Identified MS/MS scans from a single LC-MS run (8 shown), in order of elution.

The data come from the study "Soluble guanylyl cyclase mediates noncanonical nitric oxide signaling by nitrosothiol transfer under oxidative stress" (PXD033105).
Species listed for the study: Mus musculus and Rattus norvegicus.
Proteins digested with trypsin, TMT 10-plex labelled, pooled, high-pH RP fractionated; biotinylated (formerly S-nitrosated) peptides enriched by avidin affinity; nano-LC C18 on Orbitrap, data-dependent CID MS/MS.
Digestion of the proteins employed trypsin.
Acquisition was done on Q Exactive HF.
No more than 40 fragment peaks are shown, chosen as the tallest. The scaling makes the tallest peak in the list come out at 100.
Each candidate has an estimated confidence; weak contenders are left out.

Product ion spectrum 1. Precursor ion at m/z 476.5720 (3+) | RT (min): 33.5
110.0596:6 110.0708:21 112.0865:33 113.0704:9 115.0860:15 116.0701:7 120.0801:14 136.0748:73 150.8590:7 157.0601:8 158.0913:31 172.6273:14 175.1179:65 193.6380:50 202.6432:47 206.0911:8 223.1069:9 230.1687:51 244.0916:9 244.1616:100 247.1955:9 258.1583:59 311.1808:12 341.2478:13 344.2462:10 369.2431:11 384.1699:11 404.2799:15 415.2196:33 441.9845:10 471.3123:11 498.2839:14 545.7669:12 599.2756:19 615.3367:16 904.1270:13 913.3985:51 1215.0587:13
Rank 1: (+229.16)-REAQDSSSYR
Confidence: very high, 98%
Alternative assignments: none
Identified fragments: 175.12 (y1+), 599.28 (y5+), 913.40 (y8+), 193.64 (b1++), 258.16 (b2++), 415.22 (b5++), 545.77 (b8++), 158.09 (y1-NH3+), 498.28 (b2-NH3+), 244.09 (int(QD)), 112.09 (imm(R-NH3)), 136.07 (imm(Y)), 230.17 (intact tag)

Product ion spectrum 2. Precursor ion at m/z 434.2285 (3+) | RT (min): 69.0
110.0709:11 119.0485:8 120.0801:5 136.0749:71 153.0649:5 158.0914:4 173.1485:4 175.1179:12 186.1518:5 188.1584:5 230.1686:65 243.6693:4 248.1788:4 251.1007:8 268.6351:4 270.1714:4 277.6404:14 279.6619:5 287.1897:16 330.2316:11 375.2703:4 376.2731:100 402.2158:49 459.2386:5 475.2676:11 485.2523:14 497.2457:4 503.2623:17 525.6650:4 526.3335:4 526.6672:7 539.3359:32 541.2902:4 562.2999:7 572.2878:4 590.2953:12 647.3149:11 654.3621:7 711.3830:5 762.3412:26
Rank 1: (+229.16)-GDTSGDYK(+229.16)
Confidence: very high, 99%
Alternative assignments: none
Identified fragments: 376.27 (y1+), 539.34 (y2+), 270.17 (y2++), 654.36 (y3+), 711.38 (y4+), 287.19 (b1+), 402.22 (b2+), 503.26 (b3+), 590.30 (b4+), 647.31 (b5+), 762.34 (b6+), 485.25 (b3-H2O+), 572.29 (b4-H2O+), 475.27 (a3+), 562.30 (a4+), 136.07 (imm(Y)), 230.17 (intact tag)

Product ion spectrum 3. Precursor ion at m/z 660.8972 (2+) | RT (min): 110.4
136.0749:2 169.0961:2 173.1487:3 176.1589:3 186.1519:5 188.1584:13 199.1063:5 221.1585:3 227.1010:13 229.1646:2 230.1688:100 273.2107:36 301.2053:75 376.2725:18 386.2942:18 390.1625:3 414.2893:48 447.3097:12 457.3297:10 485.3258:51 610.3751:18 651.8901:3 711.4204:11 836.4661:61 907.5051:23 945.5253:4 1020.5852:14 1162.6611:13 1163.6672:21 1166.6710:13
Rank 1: (+229.16)-ALAPEYAK(+229.16)
Confidence: very high, 99%
Alternative assignments: none
Identified fragments: 376.27 (y1+), 447.31 (y2+), 610.38 (y3+), 836.47 (y5+), 907.51 (y6+), 1020.59 (y7+), 301.21 (b1+), 414.29 (b2+), 485.33 (b3+), 711.42 (b5+), 945.53 (b7+), 273.21 (a1+), 386.29 (a2+), 457.33 (a3+), 651.89 (parent-H2O++), 169.10 (int(AP)), 199.11 (int(PE-CO)), 227.10 (int(PE)), 390.16 (int(PEY)), 136.07 (imm(Y)), 230.17 (intact tag)

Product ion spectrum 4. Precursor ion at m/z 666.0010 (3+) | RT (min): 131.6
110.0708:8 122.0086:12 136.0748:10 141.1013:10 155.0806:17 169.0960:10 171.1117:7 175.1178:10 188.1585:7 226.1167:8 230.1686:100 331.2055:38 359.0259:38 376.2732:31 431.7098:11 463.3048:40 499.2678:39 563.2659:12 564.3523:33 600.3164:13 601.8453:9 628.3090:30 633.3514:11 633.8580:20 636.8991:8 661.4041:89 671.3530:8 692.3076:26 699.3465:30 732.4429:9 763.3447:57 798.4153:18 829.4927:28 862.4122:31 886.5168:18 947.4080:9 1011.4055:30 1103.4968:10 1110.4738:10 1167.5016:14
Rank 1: (+229.16)-M(+15.99)ADEAVC(+45.99)VGPAPTSK(+229.16)
Confidence: very high, 99%
Alternative assignments: none
Identified fragments: 376.27 (y1+), 463.30 (y2+), 564.35 (y3+), 661.40 (y4+), 331.21 (y4++), 732.44 (y5+), 829.49 (y6+), 886.52 (y7+), 563.27 (b3+), 692.31 (b4+), 763.34 (b5+), 862.41 (b6+), 1011.41 (b7+), 1110.47 (b8+), 1167.50 (b9+), 499.27 (b3-CH4SO+), 628.31 (b4-CH4SO+), 699.35 (b5-CH4SO+), 798.42 (b6-CH4SO+), 947.41 (b7-CH4SO+), 1103.50 (b9-CH4SO+), 141.10 (int(PA-CO)), 155.08 (int(GP)), 169.10 (int(PA)), 171.11 (int(AV)), 226.12 (int(GPA)), 230.17 (intact tag)

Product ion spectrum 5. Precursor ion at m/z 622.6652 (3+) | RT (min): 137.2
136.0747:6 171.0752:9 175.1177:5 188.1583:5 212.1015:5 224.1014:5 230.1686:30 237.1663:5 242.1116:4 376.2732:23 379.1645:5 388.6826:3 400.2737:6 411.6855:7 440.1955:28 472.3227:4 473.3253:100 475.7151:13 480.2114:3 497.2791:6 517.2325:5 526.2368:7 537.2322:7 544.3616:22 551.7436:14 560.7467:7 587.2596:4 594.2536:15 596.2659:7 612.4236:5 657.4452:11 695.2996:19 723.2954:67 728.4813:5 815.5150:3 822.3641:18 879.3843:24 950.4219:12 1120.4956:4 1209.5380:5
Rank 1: (+229.16)-C(+45.99)TGGEVGATSALAPK(+229.16)
Confidence: very high, 99%
Alternative assignments: none
Identified fragments: 376.27 (y1+), 473.33 (y2+), 237.17 (y2++), 544.36 (y3+), 657.45 (y4+), 728.48 (y5+), 815.52 (y6+), 379.16 (b1+), 480.21 (b2+), 537.23 (b3+), 594.25 (b4+), 723.30 (b5+), 822.36 (b6+), 879.38 (b7+), 950.42 (b8+), 1209.54 (b11+), 1120.50 (b10-H2O+), 695.30 (a5+), 230.17 (intact tag)

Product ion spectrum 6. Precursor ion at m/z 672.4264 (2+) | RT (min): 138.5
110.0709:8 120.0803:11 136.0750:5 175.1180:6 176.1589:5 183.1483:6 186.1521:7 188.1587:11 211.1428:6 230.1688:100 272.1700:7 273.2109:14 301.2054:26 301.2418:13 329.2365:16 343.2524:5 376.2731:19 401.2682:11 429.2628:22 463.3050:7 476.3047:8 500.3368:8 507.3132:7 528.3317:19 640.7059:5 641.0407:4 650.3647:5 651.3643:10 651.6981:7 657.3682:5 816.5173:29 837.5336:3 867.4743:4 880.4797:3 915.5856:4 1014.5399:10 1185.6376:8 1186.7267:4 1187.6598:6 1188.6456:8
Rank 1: (+229.16)-AQVPLVMK(+229.16)
Confidence: very high, 99%
Alternative assignments: none
Identified fragments: 376.27 (y1+), 507.31 (y2+), 816.52 (y5+), 915.59 (y6+), 301.21 (b1+), 429.26 (b2+), 528.33 (b3+), 837.53 (b6+), 273.21 (a1+), 401.27 (a2+), 500.34 (a3+), 230.17 (intact tag)

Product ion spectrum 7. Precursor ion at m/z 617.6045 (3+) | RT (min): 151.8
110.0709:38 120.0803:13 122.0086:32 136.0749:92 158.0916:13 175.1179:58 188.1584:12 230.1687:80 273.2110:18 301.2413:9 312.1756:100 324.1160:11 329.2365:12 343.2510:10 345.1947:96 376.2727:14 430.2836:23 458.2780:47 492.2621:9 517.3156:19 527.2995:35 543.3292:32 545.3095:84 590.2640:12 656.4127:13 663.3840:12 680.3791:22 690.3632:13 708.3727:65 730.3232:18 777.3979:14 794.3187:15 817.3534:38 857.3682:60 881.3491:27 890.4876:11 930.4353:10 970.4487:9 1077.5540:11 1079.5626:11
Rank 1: (+229.16)-DLSYC(+45.99)LSGM(+15.99)YDHR
Confidence: very high, 99%
Alternative assignments: none
Identified fragments: 175.12 (y1+), 312.18 (y2+), 590.26 (y4+), 794.32 (y6+), 881.35 (y7+), 345.19 (b1+), 458.28 (b2+), 545.31 (b3+), 708.37 (b4+), 857.37 (b5+), 970.45 (b6+), 158.09 (y1-NH3+), 730.32 (y6-CH4SO+), 817.35 (y7-CH4SO+), 930.44 (y8-CH4SO+), 527.30 (b3-H2O+), 690.36 (b4-H2O+), 430.28 (a2+), 517.32 (a3+), 680.38 (a4+), 110.07 (imm(H)), 136.07 (imm(Y)), 230.17 (intact tag)

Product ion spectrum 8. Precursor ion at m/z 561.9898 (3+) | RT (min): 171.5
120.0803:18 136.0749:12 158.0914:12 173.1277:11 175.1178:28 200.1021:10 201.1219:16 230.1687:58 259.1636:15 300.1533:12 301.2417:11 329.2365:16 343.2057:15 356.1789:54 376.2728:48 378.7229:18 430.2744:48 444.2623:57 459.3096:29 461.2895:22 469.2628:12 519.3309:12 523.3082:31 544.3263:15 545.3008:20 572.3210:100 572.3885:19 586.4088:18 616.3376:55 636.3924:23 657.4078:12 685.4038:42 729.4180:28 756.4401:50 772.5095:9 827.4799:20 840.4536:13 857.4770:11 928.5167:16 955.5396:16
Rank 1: (+229.16)-VDQLAAQLADLAAR
Confidence: very high, 99%
Alternative assignments: none
Identified fragments: 175.12 (y1+), 430.27 (y4+), 545.30 (y5+), 616.34 (y6+), 729.42 (y7+), 857.48 (y8+), 928.52 (y9+), 329.24 (b1+), 444.26 (b2+), 572.32 (b3+), 685.40 (b4+), 756.44 (b5+), 827.48 (b6+), 955.54 (b7+), 158.09 (y1-NH3+), 840.45 (y8-NH3+), 301.24 (a1+), 544.33 (a3+), 657.41 (a4+), 200.10 (int(AQ)), 300.15 (int(LAD)), 230.17 (intact tag)